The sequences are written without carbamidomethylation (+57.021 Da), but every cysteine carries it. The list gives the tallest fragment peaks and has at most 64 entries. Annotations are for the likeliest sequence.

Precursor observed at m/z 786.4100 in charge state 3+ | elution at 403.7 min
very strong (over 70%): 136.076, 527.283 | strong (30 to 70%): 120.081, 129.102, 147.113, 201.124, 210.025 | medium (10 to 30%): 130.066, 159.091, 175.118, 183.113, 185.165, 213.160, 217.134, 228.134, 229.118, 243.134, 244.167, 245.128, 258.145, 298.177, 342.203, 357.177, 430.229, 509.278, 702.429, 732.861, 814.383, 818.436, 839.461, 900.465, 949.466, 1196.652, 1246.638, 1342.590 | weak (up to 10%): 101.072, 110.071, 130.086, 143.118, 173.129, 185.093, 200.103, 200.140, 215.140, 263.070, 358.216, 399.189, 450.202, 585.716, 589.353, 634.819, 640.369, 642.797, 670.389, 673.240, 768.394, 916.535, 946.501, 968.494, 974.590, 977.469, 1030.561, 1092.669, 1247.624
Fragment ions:
147.113: y1 +K
430.229: y4 +PGE
527.283: y5 +P
640.369: y6 +L
839.461: y8 +AQ
228.134: b2 +QV
357.177: b3 +E
129.102: y1-H2O
130.086: y1-NH3
258.145: y2-H2O
130.066: y2-NH3++
101.072: a1
200.140: a2
200.103: int(AQ)
201.124: int(VE-CO)
217.134: int(PF-CO)
229.118: int(VE)
245.128: int(PF)
670.389: int(PFLAQL)
120.081: Imm-F
136.076: Imm-Y
Candidate: QVETQLDYLAPFLAQLPPGEK
ID confidence: 90%
Alternatives: none found
Modifications: none
Calculated mass: 2356.2315 Da
Bonds covered: 7 of 20
Precursor neutral mass: 2356.208 Da
Residues the ladder does not order: Q1-V2, T4-L13, A14-Q15, P18-E20

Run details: The sample was obtained from Homo sapiens. The sample: material: ejaculated spermatozoa. Protease for the digest: trypsin. Fragmented by HCD.